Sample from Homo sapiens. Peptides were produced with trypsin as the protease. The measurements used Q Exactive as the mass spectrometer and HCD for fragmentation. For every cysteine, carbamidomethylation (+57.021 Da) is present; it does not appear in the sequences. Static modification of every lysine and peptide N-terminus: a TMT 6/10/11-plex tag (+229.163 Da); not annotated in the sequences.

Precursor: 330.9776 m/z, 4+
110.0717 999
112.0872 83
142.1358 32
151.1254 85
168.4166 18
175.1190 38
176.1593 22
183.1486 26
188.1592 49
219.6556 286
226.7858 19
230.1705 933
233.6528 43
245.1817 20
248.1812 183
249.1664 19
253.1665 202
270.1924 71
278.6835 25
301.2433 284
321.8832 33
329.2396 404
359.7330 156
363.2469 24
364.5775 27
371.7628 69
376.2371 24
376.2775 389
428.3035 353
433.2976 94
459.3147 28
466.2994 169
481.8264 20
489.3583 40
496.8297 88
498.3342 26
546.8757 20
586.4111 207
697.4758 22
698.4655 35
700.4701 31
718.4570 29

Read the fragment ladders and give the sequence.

The precursor m/z of 330.9776 at charge 4+ translates to a neutral mass of 1319.881 Da.

y series, read from the C-terminus, starting from water plus a proton (19.018):
y1 376.2775: +357.2597 = K(+229.16)
y2 489.3583: +113.0808 = L/I
y3 586.4111: +97.0528 = P
Beyond the last y ion, up to the whole peptide (MH+): 734.48 = a gap of unknown composition

Here is the b series, read from the N-terminus and starting from a proton (1.007):
b1 329.2396: +328.2323 = V with the terminal +229.16
b2 466.2994: +137.0598 = H

Joining the ladders at b 466.2994 and y 586.4111: 269.19 = maybe L/I + R; order not shown

Reading, N- to C-terminus: VH[269.19 Da]PLK (unresolved stretches are given as masses). Leu and Ile weigh the same, so both are written L.

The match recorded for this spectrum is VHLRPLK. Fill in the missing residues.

The gap of 269.19 is LR, calculated 269.185.
Peptide mass: 1319.881 Da (calculated).

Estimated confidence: firm
Assignments: 110.0717 = imm. H, 112.0872 = imm. R-NH3, 230.1705 = cleaved tag, 233.6528 = b2²⁺, 245.1817 = y2²⁺, 270.1924 = LR internal, 301.2433 = a1, 329.2396 = b1, 359.7330 = b4-NH3²⁺, 363.2469 = y4-NH3²⁺, 371.7628 = y4²⁺, 376.2775 = y1, 428.3035 = y5²⁺, 466.2994 = b2, 489.3583 = y2, 496.8297 = y6²⁺, 586.4111 = y3, 718.4570 = b4-NH3